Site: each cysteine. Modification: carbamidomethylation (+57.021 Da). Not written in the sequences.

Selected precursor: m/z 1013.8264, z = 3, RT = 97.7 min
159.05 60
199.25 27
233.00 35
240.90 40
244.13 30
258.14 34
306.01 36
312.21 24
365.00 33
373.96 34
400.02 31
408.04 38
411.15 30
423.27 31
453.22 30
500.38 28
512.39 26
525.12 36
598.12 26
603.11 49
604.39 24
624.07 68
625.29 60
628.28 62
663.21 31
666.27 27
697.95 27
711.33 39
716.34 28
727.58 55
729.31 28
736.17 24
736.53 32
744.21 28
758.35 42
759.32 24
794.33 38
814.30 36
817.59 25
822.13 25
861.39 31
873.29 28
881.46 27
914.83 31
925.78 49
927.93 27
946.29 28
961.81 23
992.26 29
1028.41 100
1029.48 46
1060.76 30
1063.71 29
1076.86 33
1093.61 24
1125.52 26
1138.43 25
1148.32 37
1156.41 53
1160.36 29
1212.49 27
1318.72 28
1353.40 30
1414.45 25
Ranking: {"[Carbamyl]-LLGGLMEADVNEEGVQEALSFAVSEFNK": "35%"}
Observed mass: 3038.457 Da
Fragment assignments:
159.05 60 none
199.25 27 none
233.00 35 none
240.90 40 none
244.13 30 none
258.14 34 none
306.01 36 none
312.21 24 none
365.00 33 none
373.96 34 none
400.02 31 none
408.04 38 y3
411.15 30 none
423.27 31 none
453.22 30 none
500.38 28 none
512.39 26 none
525.12 36 none
598.12 26 none
603.11 49 none
604.39 24 none
624.07 68 y5
625.29 60 none
628.28 62 b6
663.21 31 none
666.27 27 none
697.95 27 none
711.33 39 none
716.34 28 none
727.58 55 none
729.31 28 a7
736.17 24 none
736.53 32 b14 2+
744.21 28 none
758.35 42 none
759.32 24 none
794.33 38 y7
814.30 36 none
817.59 25 none
822.13 25 none
861.39 31 none
873.29 28 none
881.46 27 none
914.83 31 b17 2+
925.78 49 none
927.93 27 none
946.29 28 none
961.81 23 none
992.26 29 none
1028.41 100 y9
1029.48 46 y9 isotope
1060.76 30 none
1063.71 29 none
1076.86 33 none
1093.61 24 none
1125.52 26 none
1138.43 25 b11-H2O
1148.32 37 none
1156.41 53 b11
1160.36 29 none
1212.49 27 y11
1318.72 28 none
1353.40 30 none
1414.45 25 b13

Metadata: Proteins were proteolysed with trypsin. Fragmented using HCD. The fragment scans are low resolution (about ±0.5 m/z).